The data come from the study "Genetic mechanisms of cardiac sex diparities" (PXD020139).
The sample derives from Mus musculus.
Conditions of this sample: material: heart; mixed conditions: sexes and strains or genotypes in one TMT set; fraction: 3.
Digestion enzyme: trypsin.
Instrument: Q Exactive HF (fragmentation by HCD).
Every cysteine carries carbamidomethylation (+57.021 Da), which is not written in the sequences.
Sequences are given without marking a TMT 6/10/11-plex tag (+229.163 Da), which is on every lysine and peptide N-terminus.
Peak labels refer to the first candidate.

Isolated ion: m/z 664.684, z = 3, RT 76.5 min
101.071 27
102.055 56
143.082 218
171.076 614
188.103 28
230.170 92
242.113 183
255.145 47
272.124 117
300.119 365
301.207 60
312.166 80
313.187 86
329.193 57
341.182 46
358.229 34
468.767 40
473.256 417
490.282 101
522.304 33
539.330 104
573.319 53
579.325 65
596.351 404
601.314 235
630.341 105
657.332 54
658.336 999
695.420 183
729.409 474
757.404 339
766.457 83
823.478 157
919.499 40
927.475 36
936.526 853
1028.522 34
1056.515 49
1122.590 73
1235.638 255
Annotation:
y3: 329.193
y5: 539.330
y6: 596.351
y7: 695.420
y8: 766.457
y9: 823.478
y10: 936.526
y10 2+: 468.767
y12: 1122.590
y13: 1235.638
b1: 301.207
b2: 358.229
b3: 473.256
b4: 601.314
b5: 658.336
b6: 757.404
b8: 927.475
b9: 1056.515
y2-NH3: 255.145
y3-NH3: 312.166
y5-NH3: 522.304
y6-NH3: 579.325
y10-NH3: 919.499
a4: 573.319
a5: 630.341
a6: 729.409
a9: 1028.522
internal-P(+15.99)G-CO: 143.082
internal-P(+15.99)G: 171.076
internal-P(+15.99)GA: 242.113
internal-P(+15.99)GE: 300.119
internal-P(+15.99)GAV: 341.182
imm Q: 101.071
imm E: 102.055
tag ion: 230.170
Putative IDs:
#1 AGDQGVP(+15.99)GEP(+15.99)GAVGPLGPR: probable, 90%
Modified residues: oxidation on P7 and oxidation on P10
Molecular formula: C82[13C]4H139N24[15N]O29
Calculated monoisotopic mass: 1991.0275 Da
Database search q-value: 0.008